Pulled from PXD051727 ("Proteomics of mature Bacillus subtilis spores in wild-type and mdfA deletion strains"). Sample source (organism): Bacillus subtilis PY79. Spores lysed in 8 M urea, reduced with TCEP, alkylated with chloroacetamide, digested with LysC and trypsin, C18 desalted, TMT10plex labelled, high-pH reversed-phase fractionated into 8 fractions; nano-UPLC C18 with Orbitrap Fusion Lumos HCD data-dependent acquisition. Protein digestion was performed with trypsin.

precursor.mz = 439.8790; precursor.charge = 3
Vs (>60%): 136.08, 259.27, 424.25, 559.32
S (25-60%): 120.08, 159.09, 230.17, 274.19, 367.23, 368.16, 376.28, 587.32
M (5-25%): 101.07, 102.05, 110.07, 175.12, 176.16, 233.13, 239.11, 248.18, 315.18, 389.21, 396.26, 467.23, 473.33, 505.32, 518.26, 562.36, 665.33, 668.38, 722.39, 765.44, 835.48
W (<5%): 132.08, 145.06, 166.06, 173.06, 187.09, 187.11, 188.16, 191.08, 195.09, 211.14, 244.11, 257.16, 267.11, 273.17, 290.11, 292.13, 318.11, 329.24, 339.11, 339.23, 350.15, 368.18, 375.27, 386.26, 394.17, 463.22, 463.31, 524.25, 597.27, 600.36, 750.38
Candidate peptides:
1) THEVWFEDVR	0.99
Modified residues: none | Elemental formula: C60H84N16O18 | Monoisotopic mass: 1316.6149 Da | Precursor error: +0.2 ppm | Explained intensity: 26% | Backbone bonds with an ion: 8 of 9 | Source protein: Putative sporulation-specific glycosylase YdhD (ydhD, O05495) | Species: Bacillus subtilis | Observed mass: 1316.615 Da | Residues whose order the peaks leave open: T1-H2
Explained peaks: imm. E 102.05, imm. H 110.07, imm. F 120.08, imm. W 159.09, y1 175.12, b2 239.11, y2-NH3 257.16, y2 274.19, b3-H2O 350.15, b3 368.16, y3 389.21, b4 467.23, y4 518.26, y5 665.33